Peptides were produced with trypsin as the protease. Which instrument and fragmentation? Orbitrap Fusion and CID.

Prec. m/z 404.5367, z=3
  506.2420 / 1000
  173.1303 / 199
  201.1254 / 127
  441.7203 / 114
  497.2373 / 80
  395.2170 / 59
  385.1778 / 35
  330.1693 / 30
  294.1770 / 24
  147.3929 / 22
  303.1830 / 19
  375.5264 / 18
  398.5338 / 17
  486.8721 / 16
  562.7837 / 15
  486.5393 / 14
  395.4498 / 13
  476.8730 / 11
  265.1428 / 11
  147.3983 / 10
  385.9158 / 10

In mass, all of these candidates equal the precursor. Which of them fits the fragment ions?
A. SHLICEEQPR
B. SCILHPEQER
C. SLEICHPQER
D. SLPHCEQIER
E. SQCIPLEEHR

SLEICHPQER, candidate C. The number of matched b and y ions is 2 for A, 1 for B, 7 for C, 3 for D and 1 for E.

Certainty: very strong
Interpreted peaks:
ion	m/z
a2	173.1303
b2	201.1254
y4(2+)	265.1428
b3	330.1693
y9(3+)	375.5264
y6(2+)	385.1778
p-H2O(3+)	398.5338
y7(2+)	441.7203
y8-H2O(2+)	497.2373
y8(2+)	506.2420
y9(2+)	562.7837